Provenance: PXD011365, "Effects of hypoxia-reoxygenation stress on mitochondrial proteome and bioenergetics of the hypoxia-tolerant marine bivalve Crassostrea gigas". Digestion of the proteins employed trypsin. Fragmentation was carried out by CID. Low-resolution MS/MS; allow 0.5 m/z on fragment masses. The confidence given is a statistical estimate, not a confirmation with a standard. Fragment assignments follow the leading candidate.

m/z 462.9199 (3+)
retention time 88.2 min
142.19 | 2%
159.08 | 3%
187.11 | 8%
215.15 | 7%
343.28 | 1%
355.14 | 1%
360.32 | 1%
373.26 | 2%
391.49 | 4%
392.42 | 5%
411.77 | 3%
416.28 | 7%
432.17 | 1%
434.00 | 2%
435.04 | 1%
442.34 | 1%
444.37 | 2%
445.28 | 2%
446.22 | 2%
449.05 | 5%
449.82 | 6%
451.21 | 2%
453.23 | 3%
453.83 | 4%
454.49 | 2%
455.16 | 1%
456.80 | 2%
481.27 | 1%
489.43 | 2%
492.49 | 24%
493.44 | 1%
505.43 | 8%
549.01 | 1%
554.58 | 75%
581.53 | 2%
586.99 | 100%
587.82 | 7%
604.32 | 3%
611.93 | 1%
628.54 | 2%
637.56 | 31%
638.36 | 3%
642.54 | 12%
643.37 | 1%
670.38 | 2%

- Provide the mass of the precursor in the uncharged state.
  1385.738 Da, the result of (m/z minus 1.00728) times 3.

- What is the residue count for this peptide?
  It contains 12 residues.

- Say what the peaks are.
    187.11 a(2)
  215.15 b(2)
  449.05 y(8)²⁺
  505.43 y(9)²⁺
  586.99 y(10)²⁺
  637.56 y(11)²⁺

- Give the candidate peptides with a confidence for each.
  #1 ITYLDAMHVPVK [0.99]

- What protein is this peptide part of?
  Sortilin-related receptor (CGI_10011205, K1QXA9), residues 1620 to 1631; number of other genes with the same peptide: 1.

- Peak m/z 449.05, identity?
  The signal at m/z 449.05 is annotated y(8)²⁺: the last 8 residues (DAMHVPVK), charge 2+.

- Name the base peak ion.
  The peak at m/z 586.99 is assigned to y(10)²⁺, which represents the last 10 residues (YLDAMHVPVK), charge 2+.

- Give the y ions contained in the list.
  y8, y9, y10 and y11.